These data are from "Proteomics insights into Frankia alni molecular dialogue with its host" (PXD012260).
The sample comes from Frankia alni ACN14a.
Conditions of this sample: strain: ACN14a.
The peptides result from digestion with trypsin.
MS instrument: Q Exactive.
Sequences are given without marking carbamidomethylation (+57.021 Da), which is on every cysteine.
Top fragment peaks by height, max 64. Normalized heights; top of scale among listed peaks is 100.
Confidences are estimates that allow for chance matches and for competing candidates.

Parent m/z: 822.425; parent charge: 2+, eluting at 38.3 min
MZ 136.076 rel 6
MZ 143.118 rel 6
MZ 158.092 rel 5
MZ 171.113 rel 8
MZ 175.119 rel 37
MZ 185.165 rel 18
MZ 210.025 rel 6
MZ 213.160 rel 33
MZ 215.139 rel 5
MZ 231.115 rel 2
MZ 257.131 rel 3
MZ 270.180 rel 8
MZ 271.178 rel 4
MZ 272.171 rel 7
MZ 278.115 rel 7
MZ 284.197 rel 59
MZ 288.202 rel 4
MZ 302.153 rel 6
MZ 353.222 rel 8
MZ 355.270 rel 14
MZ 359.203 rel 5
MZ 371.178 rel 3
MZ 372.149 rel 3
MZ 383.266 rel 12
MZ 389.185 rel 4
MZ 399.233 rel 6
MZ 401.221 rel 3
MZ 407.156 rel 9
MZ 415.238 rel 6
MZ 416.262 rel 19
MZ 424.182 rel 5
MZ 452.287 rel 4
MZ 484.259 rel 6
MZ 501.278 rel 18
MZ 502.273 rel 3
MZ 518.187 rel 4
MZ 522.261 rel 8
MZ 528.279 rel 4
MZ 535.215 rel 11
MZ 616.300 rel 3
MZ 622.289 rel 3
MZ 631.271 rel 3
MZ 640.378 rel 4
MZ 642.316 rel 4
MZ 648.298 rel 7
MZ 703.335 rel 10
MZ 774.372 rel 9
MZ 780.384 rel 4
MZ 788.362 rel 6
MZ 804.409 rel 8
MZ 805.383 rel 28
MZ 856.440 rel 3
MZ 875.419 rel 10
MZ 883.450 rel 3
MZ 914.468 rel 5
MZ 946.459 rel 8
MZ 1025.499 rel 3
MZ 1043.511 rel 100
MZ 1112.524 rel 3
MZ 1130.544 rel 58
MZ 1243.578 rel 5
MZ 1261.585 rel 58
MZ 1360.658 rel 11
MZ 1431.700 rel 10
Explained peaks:
y1+ +R 175.12
y2+ +P 272.17
y3+ +S 359.20
y5+ +AA 501.28
y6+ +D 616.30
y7+ +S 703.34
y8+ +A 774.37
y9+ +T 875.42
y10+ +A 946.46
y11+ +P 1043.51
y11++ 522.26
y12+ +S 1130.54
y13+ +M 1261.59
y14+ +V 1360.66
y15+ +A 1431.70
b2+ +IV 213.16
b3+ +A 284.20
b4+ +V 383.27
y1-NH3+ 158.09
y11-H2O+ 1025.50
y12-H2O+ 1112.52
y13-H2O+ 1243.58
y13-H2O++ 622.29
a2+ 185.17
a4+ 355.27
VA-CO internal 143.12
VA internal 171.11
VM internal 231.12
VAV internal 270.18
AVM internal 302.15
AVMS internal 389.19
VAVM internal 401.22
Matches:
1. IVAVMSPATASDAASPR, probability 0.99
Modifications: none
Share of listed intensity explained: 73%
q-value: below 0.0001
Taxon: Frankia alni